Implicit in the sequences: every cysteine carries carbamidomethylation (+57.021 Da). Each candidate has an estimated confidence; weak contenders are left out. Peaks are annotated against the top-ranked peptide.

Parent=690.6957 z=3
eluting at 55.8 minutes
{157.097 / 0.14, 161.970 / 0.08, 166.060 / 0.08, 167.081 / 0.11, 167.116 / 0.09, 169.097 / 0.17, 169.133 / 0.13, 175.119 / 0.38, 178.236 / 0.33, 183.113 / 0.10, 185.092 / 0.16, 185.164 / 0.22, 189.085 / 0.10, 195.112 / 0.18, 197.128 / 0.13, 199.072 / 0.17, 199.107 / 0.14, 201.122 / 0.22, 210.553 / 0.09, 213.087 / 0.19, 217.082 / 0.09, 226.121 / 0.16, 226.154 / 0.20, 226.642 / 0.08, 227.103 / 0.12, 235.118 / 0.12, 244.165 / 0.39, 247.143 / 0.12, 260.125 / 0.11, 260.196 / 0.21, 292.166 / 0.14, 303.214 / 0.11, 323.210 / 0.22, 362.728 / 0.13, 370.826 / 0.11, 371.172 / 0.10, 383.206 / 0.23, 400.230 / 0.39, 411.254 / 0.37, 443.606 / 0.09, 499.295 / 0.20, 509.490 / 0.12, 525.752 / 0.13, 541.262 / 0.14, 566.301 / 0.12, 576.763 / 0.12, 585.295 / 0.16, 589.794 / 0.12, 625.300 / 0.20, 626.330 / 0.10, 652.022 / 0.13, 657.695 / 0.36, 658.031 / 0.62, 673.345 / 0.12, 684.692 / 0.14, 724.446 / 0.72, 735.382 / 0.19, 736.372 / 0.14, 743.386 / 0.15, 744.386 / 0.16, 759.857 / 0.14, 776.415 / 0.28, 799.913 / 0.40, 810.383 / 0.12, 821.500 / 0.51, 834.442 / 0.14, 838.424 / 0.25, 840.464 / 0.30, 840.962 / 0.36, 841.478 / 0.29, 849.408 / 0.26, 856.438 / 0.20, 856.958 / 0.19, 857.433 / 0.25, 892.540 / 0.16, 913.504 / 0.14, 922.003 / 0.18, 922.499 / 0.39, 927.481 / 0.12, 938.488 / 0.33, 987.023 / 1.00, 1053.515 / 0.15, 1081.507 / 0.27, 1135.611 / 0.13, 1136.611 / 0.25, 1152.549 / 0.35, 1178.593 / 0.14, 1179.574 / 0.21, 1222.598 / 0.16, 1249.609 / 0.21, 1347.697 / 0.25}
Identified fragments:
987.023,y17^2
724.446,y6
821.500,y7
400.230,y3
175.119,y1
411.254,y7^2
938.488,y16^2
1347.697,y12
383.206,y3-NH3
323.210,PPK internal
1249.609,b11
499.295,y4
625.300,b11^2
195.112,b2
892.540,y8
743.386,y13-H2O^2
684.692,parent-H2O^3
362.728,y6^2
1135.611,y10
589.794,b10^2
371.172,PSW internal
167.116,a2
Best candidate: PPSWVRPDNEAPPKVPQR (fairly high, 90%)
Modified residues: none; Calculated monoisotopic mass: 2069.0807 Da; Precursor error: -7.4 ppm; Matched intensity: 33%; Bonds covered: 10 of 17; Protein match: Misshapen-like kinase 1 (Mink1, Q9JM52); Protein's organism: Mus musculus; Precursor neutral mass: 2069.065 Da

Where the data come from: Sample from Mus musculus. Experimental condition: strain: C57; material: sensorimotor cortex homogenate; treatment: monomeric alpha-synuclein (control); time: 3 months post-injection; extract: phosphopeptide enrichment (PolyMAC). Proteolysis was carried out with trypsin. Instrument and fragmentation method: Orbitrap Fusion Lumos, HCD.